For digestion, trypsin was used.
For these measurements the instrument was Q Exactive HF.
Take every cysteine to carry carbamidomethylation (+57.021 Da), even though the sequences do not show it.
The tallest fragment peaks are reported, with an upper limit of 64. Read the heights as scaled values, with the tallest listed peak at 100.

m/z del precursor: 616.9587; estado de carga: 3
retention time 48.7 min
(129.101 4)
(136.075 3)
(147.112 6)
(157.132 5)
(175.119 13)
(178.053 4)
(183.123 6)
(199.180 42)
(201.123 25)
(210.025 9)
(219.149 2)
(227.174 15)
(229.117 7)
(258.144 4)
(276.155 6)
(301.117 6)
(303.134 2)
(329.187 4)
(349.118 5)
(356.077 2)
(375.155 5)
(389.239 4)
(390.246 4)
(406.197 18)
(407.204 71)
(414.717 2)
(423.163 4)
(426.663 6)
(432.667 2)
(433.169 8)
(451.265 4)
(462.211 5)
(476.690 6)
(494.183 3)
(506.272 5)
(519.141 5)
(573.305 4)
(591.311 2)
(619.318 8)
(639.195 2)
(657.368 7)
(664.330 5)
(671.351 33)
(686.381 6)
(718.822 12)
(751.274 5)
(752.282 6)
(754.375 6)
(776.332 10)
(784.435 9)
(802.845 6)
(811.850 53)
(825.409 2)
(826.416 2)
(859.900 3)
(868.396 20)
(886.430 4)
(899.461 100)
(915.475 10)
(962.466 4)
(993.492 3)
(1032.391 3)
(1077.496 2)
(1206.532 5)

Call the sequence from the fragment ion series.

Precursor (3+) at m/z 616.9587: neutral mass 1847.854 Da.

Stepping through the y ions from the C-terminus, beginning from water plus a proton (19.018):
y1 147.112: +128.094 = K
y2 276.155: +129.043 = E
y3 389.239: +113.084 = L/I
y(n) 591.311: +202.072 = a mass that would fit A + M, or D + S
y(n) 754.375: +163.064 = Y
y(n) 825.409: +71.034 = A
y(n) 962.466: +137.057 = H
y(n) 1077.496: +115.030 = D
y(n) 1206.532: +129.036 = E
Taking the last y ion from MH+ leaves 642.33 = residues left unassigned

So far the sequence reads (642.33 Da)EDHAY(202.072 Da)LEK, with masses in place of the unread parts. I and L are not distinguished.

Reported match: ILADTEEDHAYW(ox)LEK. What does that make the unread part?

642.33 Da is ILADTE, whose residues add up to 642.322.
202.072 Da is W(ox), whose residues add up to 202.074.
Its calculated mass is 1847.858 Da, and the precursor gives 1847.854.

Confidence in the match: 0.90
Annotated peaks:
129.101  y1-18
136.075  imm(Y)
147.112  y1
199.180  a2
227.174  b2
258.144  y2-18
276.155  y2
389.239  y3
573.305  y4-18
591.311  y4
718.822  y11(2+)
754.375  y5
776.332  y12(2+)
802.845  y13-18(2+)
811.850  y13(2+)
825.409  y6
868.396  y14(2+)
962.466  y7
1077.496  y8
1206.532  y9